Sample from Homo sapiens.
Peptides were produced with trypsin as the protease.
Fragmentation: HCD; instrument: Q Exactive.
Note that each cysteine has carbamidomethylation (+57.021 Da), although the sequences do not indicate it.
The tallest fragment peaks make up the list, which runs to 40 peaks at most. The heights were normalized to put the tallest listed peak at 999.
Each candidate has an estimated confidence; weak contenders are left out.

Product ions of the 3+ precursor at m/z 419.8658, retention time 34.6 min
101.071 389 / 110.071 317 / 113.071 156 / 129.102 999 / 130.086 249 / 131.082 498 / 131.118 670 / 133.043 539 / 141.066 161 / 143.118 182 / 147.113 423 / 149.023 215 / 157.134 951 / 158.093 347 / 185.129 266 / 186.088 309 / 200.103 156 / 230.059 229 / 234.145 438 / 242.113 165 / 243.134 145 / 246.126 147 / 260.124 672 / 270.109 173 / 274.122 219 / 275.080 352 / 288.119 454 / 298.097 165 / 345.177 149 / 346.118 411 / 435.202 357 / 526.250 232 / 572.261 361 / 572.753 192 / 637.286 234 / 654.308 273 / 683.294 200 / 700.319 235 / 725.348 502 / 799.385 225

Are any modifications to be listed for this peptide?
No, there is none to report.

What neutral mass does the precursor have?
Computed: 1256.576 Da. Method: (m/z − 1.00728) × 3.

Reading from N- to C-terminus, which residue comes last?
It is lysine (K).

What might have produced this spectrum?
#1 LCNAVQHCQK - confident, 99%

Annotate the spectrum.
{"101.071": "Imm-Q", "110.071": "Imm-H", "129.102": "y1-H2O", "130.086": "y1-NH3", "133.043": "Imm-C(cam)", "147.113": "y1", "246.126": "a2", "274.122": "b2", "346.118": "int(CNA)", "435.202": "y3", "572.261": "y4", "572.753": "y9²⁺", "683.294": "y5-NH3", "700.319": "y5", "799.385": "y6"}